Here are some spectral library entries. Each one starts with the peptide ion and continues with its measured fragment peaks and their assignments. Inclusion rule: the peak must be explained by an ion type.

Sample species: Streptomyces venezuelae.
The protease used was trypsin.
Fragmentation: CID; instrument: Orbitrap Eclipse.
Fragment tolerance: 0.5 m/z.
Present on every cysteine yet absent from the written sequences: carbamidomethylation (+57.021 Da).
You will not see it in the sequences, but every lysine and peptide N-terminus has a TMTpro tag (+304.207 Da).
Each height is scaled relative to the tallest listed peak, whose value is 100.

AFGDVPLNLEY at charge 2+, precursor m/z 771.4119
293.10:4 "y2-H2O"
311.14:4 "y2"
376.25:2 "b1"
424.20:2 "y3"
538.23:2 "y4"
695.49:3 "b4"
748.45:63 "y6"
749.42:2 "y6 isotope"
794.54:100 "b5"
1004.66:6 "b7"
1118.71:8 "b8"
1166.61:2 "y10"
1231.81:19 "b9"
Posterior probability: 99%

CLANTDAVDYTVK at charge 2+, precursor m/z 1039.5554
451.42:41 "y1"
465.30:17 "b1"
550.45:27 "y2 or a2"
578.31:18 "b2"
649.39:28 "b3"
651.65:14 "y3"
763.35:22 "b4"
814.55:52 "y4"
864.56:27 "b5"
929.62:28 "y5"
930.56:12 "y5 isotope"
979.59:100 "b6"
1028.69:13 "y6"
1099.74:85 "y7"
1149.63:25 "b8"
1214.70:30 "y8"
1247.61:11 "b9-NH3"
1264.66:43 "b9"
1315.83:13 "y9"
1427.66:12 "b10"
1429.82:16 "y10"
1528.84:11 "b11"
1610.83:27 "b12-NH3"
1611.73:11 "b12-NH3 isotope"
1627.85:14 "b12"
Posterior probability: 99%

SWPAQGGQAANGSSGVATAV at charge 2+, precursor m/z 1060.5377
392.36:25 "b1"
560.42:11 "b2-H2O"
578.34:100 "b2"
579.37:24 "b2 isotope"
746.53:22 "b4"
747.54:8 "b4 isotope"
862.55:31 "y10"
863.48:17 "y10 isotope"
874.48:21 "b5"
916.59:53 "y11-NH3"
933.49:14 "y11"
1116.79:39 "b8"
1117.74:27 "b8 isotope"
1187.85:22 "b9"
1188.73:16 "b9 isotope"
1246.75:15 "y15"
1258.75:42 "b10"
1372.82:32 "b11"
1373.78:34 "b11 isotope"
1516.85:14 "b13"
1517.80:11 "b13 isotope"
1542.86:34 "y18"
1760.02:17 "b16"
Posterior probability: 99%

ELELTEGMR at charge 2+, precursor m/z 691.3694
346.18:10 "y3-NH3"
363.21:59 "y3"
406.38:5 "a1"
434.33:42 "b1"
475.26:6 "y4-NH3"
547.39:15 "b2"
593.25:6 "y5"
676.47:56 "b3"
677.38:4 "b3 isotope"
682.43:57 "precursor-H2O++"
706.46:47 "y6"
789.55:22 "b4"
835.45:23 "y7"
872.55:6 "b5-H2O"
890.57:25 "b5"
948.57:53 "y8"
949.48:4 "y8 isotope"
1001.65:21 "b6-H2O"
1019.63:100 "b6"
1020.54:5 "b6 isotope"
1076.64:22 "b7"
1077.57:8 "b7 isotope"
1207.73:26 "b8"
1208.78:10 "b8 isotope"
Posterior probability: 99%